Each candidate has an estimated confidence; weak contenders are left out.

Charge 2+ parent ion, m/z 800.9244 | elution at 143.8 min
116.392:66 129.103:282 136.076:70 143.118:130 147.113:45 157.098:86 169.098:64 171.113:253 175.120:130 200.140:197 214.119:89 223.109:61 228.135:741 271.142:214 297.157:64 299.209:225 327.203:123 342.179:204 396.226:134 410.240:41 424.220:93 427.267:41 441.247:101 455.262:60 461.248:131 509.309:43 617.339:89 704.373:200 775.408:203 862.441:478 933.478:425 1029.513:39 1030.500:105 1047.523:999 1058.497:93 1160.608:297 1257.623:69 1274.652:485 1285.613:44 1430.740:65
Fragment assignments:
| m/z | ion |
|---|---|
| 129.103 | internal GV-CO |
| 143.118 | a2+ |
| 157.098 | internal GV |
| 171.113 | b2+ |
| 175.120 | y1+ |
| 200.140 | a3+ |
| 214.119 | internal VN |
| 228.135 | b3+ |
| 271.142 | internal GVN |
| 299.209 | a4+ |
| 327.203 | b4+ |
| 342.179 | internal NIN |
| 424.220 | b5-NH3+ |
| 441.247 | b5+ |
| 461.248 | y5+ |
| 617.339 | y7+ |
| 704.373 | y8+ |
| 775.408 | y9+ |
| 862.441 | y10+ |
| 933.478 | y11+ |
| 1029.513 | y12-H2O+ |
| 1030.500 | y12-NH3+ |
| 1047.523 | y12+ |
| 1160.608 | y13+ |
| 1257.623 | y14-NH3+ |
| 1274.652 | y14+ |
| 1430.740 | y16+ |
Possible identities:
1. VAGVNINASASGVGGATR: confident
PTMs: none | Chemical formula: C65H113N23O24 | Explained intensity: 89% | Bonds covered: 12 of 17 | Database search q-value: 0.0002 | Observed mass: 1599.834 Da | Order taken from the database: V1-A2, G12-V13, G14-T17

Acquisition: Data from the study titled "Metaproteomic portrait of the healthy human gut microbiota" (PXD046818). Experimental condition: organism: human gut metagenome; material: feces; clinical group: healthy. Digestion: trypsin. The instrument in this experiment was orbitrap; ions were fragmented by HCD.